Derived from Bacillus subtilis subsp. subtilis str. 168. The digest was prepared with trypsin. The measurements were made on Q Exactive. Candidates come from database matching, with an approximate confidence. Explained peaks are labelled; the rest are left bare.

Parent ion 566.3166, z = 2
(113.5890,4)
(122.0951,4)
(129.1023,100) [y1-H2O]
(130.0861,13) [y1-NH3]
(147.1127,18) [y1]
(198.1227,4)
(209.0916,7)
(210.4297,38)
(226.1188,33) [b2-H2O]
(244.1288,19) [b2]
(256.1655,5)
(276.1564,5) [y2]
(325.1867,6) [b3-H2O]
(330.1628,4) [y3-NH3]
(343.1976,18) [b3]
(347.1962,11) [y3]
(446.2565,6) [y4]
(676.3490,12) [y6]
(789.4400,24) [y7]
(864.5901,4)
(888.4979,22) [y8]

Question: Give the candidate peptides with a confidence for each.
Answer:
  DKVLTEVAEK - confident, 99%

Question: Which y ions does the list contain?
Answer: y1, y2, y3, y4, y6, y7 and y8.

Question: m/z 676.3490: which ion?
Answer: m/z 676.3490 is assigned as y6, that is, the last 6 residues (TEVAEK), charge 1+.

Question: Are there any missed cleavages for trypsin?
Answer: No cut occurred after K2, so the count is 1.